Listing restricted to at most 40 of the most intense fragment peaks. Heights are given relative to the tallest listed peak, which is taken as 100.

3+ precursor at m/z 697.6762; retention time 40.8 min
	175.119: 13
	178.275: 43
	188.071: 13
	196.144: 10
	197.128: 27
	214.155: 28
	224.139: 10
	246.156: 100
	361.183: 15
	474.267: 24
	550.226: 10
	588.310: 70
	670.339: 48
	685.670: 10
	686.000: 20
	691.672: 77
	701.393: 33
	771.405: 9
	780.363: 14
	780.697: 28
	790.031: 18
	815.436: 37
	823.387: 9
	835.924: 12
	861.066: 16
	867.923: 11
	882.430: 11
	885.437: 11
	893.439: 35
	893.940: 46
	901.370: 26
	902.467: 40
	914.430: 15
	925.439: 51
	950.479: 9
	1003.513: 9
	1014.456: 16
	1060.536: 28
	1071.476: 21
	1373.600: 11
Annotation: 175.119 y1, 246.156 y2, 361.183 y3, 474.267 y4, 588.310 y5, 701.393 y6, 815.436 y7, 902.467 y8, 1003.513 y9, 1060.536 y10, 867.923 y15(2+), 925.439 y16(2+), 885.437 y8-17, 835.924 y15-64(2+), 893.439 y16-64(2+), 224.139 b2-18, 901.370 b7-17, 1014.456 b8-17, 1071.476 b9-17, 1373.600 b12-17, 914.430 b16-18(2+), 214.155 a2, 691.672 precursor-18(3+), 893.940 y16-64(2+) isotope
Possible identities:
  QLN[+0.9840]EM[+15.9949]RELGTSNLNLDAR, probability 0.98
Mods: deamidation on N3 and oxidation on M5
Intensity explained: 71%
Bond coverage: 12 of 17
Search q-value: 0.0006
From protein: DNA replication licensing factor MCM4 (MCM4, P30665)
Precursor neutral mass: 2090.007 Da

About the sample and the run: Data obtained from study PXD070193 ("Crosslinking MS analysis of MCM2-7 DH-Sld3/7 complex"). The sample is from Saccharomyces cerevisiae. The proteins underwent trypsin digestion. Which instrument? Orbitrap Fusion Lumos.